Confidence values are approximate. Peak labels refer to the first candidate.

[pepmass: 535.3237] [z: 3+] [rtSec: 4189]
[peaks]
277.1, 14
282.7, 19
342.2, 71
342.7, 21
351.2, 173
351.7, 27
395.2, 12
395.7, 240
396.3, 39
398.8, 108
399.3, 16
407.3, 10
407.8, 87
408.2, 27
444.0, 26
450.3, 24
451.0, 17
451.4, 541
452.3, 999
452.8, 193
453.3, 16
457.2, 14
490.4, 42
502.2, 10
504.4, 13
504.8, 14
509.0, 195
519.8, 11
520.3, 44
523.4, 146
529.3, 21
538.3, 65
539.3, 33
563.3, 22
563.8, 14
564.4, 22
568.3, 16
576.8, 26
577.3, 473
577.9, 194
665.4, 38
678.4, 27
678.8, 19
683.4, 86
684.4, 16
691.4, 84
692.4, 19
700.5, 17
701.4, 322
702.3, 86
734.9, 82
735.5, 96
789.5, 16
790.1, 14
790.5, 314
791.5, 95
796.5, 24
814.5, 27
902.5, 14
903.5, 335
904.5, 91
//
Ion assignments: 351.2 y3²⁺ | 395.7 b5²⁺ | 398.8 y4-H2O²⁺ | 407.8 y4²⁺ | 451.4 y1 | 452.3 b6²⁺ | 520.3 y2-H2O | 529.3 precursor-H2O³⁺ | 538.3 y2 | 577.3 b8²⁺ | 683.4 y3-H2O | 684.4 y3-H2O 13C | 691.4 b4 | 692.4 b4 13C | 701.4 y3 | 702.3 y3 13C | 790.5 b5 | 791.5 b5 13C | 796.5 y4-H2O | 814.5 y4 | 903.5 b6 | 904.5 b6 13C
Top candidate: [TMTpro]-TGDIVLYSK[TMTpro] (99%)
Mods: a TMTpro tag on the N-terminus and a TMTpro tag on K9; Chemical formula: C61[13C]14H124N12[15N]4O21; Explained intensity: 72%; Backbone bonds with an ion: 5 of 8; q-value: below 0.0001; Protein match: Co-chaperonin GroES (groES, A0A291QE72); Species: Streptomyces formicae; Neutral mass: 1602.949 Da; Order not shown by the fragments: T1-I4

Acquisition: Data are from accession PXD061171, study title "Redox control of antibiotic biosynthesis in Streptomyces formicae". Source organism: Streptomyces formicae. Sample details: material: whole-cell biomass; medium: SFM agar; time: 5 days growth. The digest was prepared with trypsin. Mass spectrometer Orbitrap Eclipse, fragmentation CID. Expect fragment mass errors of up to 0.5 m/z.